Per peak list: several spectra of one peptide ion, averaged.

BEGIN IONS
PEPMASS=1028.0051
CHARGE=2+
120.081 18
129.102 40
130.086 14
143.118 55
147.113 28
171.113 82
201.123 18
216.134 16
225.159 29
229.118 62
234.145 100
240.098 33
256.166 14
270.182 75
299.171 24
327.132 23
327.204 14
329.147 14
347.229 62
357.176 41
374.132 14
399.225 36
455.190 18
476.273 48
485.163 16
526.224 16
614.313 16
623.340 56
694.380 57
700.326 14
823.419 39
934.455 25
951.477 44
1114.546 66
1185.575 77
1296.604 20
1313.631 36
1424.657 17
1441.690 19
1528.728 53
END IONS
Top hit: GIVD[+14.0157]QSQQAYQEAFEISK
Chance of being right: 99%
Monoisotopic mass: 2053.9956 Da
Order not shown by the fragments: G1-I2
Interpreted peaks:
120.081 → F immonium
129.102 → y1-H2O
130.086 → y1-NH3
143.118 → a2
147.113 → y1
171.113 → b2
201.123 → internal IS
216.134 → y2-H2O
229.118 → internal VD[+14.0157]
234.145 → y2
270.182 → b3
329.147 → internal QEA
347.229 → y3
357.176 → internal VD[+14.0157]Q
399.225 → b4
476.273 → y4
614.313 → b6
623.340 → y5
694.380 → y6
823.419 → y7
934.455 → y8-NH3
951.477 → y8
1114.546 → y9
1185.575 → y10
1296.604 → y11-NH3
1313.631 → y11
1424.657 → y12-NH3
1441.690 → y12
1528.728 → y13

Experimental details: The sample under study is from Escherichia coli. Acquired with HCD fragmentation.